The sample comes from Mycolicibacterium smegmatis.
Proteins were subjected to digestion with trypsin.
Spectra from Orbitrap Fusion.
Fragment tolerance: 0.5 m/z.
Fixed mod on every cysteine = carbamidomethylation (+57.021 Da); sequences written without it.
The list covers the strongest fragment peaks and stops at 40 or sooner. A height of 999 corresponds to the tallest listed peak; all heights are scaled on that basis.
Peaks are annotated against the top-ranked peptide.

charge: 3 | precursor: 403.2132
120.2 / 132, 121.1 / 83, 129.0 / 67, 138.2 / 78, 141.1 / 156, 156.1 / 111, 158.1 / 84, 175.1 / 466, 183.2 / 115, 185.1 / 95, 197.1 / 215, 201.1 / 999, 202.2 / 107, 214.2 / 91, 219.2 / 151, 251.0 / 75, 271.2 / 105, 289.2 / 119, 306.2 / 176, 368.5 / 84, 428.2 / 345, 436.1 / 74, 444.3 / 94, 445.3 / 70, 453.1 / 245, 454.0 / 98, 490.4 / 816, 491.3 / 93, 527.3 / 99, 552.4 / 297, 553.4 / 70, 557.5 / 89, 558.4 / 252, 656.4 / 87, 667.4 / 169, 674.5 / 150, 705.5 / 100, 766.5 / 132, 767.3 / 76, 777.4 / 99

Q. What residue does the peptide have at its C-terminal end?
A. Arginine [R].

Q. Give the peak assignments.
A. y1 at 175.1; y2 at 306.2; y4 at 552.4; y5 at 667.4; y6 at 766.5; y8^2 at 490.4; b5^2 at 271.2; b6 at 656.4; y1-NH3 at 158.1; y2-NH3 at 289.2; a2 at 201.1; Imm-F at 120.2; y4 M+1 at 553.4; y6 M+1 at 767.3

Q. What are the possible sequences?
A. DLGRVDVFMR
Chance of being right: 99%
Not ruled out: none close

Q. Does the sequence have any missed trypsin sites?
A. It contains 1, located after R4.

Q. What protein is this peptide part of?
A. Uncharacterized protein (MSMEI_3434, I7G314), residues 24 to 33.

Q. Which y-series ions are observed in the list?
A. y1, y2, y4, y5, y6 and y8.